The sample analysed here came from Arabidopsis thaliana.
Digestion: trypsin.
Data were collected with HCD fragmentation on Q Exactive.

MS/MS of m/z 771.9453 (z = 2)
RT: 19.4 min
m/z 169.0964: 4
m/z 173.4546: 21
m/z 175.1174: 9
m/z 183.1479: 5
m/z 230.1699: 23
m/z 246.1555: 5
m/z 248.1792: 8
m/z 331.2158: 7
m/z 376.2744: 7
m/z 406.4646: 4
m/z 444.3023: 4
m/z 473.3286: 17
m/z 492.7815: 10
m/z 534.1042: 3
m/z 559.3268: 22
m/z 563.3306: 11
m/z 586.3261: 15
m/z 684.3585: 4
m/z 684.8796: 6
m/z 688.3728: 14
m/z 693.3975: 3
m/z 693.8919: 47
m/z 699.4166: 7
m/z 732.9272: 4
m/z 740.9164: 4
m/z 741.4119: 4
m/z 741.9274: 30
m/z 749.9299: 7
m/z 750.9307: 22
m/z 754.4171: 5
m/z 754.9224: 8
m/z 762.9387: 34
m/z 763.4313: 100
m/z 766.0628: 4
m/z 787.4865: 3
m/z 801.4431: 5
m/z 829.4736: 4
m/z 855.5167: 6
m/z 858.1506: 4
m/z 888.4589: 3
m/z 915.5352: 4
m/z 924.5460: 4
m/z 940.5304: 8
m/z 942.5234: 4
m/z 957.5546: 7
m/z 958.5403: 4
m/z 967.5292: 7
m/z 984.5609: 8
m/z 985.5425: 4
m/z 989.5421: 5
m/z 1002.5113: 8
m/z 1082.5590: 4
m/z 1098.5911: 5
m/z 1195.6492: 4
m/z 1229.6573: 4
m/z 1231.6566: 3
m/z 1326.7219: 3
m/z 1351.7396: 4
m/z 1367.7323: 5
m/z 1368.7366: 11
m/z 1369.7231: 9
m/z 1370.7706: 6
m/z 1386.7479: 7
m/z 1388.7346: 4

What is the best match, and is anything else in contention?
(+229.16)-TLDEIRPINSR
Posterior probability: 99%

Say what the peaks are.
763.4313: precursor-NH3^2, 762.9387: precursor-H2O^2, 230.1699: tag ion, 559.3268: b3, 586.3261: y5, 688.3728: b4, 492.7815: y8^2, 175.1174: y1, 984.5609: y8, 940.5304: b6-NH3, 967.5292: y8-NH3, 957.5546: b6, 331.2158: b1, 684.8796: b10^2, 855.5167: y7, 801.4431: b5, 1082.5590: y9-NH3, 444.3023: b2, 1195.6492: y10-NH3, 1351.7396: b10-NH3

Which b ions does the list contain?
b1, b2, b3, b4, b5, b6 and b10.

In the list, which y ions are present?
y1, y5, y7 and y8.

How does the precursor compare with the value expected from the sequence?
Computed m/z 771.9437, giving +2.1 ppm error.